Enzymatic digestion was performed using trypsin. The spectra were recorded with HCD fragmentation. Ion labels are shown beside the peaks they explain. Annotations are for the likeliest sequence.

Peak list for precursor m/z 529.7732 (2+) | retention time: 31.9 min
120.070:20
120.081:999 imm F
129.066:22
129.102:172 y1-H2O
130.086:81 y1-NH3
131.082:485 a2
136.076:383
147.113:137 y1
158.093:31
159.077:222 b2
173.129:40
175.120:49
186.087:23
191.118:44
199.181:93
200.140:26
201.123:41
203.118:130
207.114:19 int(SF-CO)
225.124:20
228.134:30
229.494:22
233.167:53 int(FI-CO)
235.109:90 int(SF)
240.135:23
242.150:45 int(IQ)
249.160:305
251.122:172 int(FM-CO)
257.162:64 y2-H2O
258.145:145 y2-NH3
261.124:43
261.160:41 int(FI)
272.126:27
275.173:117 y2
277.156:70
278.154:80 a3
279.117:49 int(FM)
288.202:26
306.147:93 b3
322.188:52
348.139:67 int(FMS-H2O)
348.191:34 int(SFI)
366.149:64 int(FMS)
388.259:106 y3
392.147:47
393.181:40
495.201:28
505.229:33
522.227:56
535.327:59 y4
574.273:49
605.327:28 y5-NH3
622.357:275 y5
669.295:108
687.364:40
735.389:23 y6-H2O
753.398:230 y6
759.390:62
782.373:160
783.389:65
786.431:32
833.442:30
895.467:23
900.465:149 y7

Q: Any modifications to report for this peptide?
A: No, none.

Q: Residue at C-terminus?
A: Lysine, written K.

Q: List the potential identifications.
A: SAFMSFIQK
Confidence: 99%
Other possibilities: none in contention

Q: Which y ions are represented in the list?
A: y1, y2, y3, y4, y5, y6 and y7.

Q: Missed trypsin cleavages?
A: No missed sites.